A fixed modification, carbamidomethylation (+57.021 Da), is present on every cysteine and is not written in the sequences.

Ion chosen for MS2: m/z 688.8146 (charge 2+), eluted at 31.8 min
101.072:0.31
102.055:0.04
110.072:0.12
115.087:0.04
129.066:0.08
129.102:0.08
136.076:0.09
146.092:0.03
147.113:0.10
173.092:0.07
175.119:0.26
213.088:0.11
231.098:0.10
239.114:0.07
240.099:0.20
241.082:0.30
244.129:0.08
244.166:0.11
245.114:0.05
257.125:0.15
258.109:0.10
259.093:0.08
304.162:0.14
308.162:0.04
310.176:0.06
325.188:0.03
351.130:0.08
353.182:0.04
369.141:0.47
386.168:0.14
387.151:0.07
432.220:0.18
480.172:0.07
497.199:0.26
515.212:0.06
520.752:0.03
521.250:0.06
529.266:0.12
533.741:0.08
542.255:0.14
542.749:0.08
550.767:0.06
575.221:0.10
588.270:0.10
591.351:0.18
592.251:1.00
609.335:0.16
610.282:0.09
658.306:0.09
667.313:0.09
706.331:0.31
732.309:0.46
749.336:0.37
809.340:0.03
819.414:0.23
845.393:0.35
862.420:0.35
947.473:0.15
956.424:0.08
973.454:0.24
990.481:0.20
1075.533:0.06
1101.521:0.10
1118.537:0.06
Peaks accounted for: 175.119 (y_1) | 304.162 (y_2) | 432.220 (y_3) | 592.251 (y_4) | 749.336 (y_5) | 862.420 (y_6) | 990.481 (y_7) | 1118.537 (y_8) | 259.093 (b_2) | 387.151 (b_3) | 515.212 (b_4) | 575.221 (y_4-NH3) | 732.309 (y_5-NH3) | 845.393 (y_6-NH3) | 973.454 (y_7-NH3) | 1101.521 (y_8-NH3) | 550.767 (y_8-H2O++) | 241.082 (b_2-H2O) | 369.141 (b_3-H2O) | 497.199 (b_4-H2O) | 610.282 (b_5-H2O) | 102.055 (a_1) | 231.098 (a_2) | 240.099 (int. EQ-H2O) | 257.125 (int. QQ) | 258.109 (int. EQ) | 386.168 (int. EQQ) | 101.072 (imm Q)
Putative peptide: EEQQLR[Deamidated]CQER, 0.99
PTMs: citrullination on R6; Formula: C53H89N19O22S; Monoisotopic mass: 1375.6150 Da; Intensity explained: 65%; Bonds covered: 8 of 9; Source protein: Trichohyalin (TCHH, Q07283); Location: 1395-1404; Organism: Homo sapiens; Stretches of unproven order: none

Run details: The sample originates from Homo sapiens. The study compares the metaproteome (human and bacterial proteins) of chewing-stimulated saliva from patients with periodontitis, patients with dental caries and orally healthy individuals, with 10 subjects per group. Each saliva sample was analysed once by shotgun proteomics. Experimental condition: material: stimulated saliva; extract: LysC and trypsin digest; method: nano-LC C18 reversed phase, Q Exactive HF, top12 DDA HCD. Protein cleavage by trypsin. Peptides were fragmented with HCD.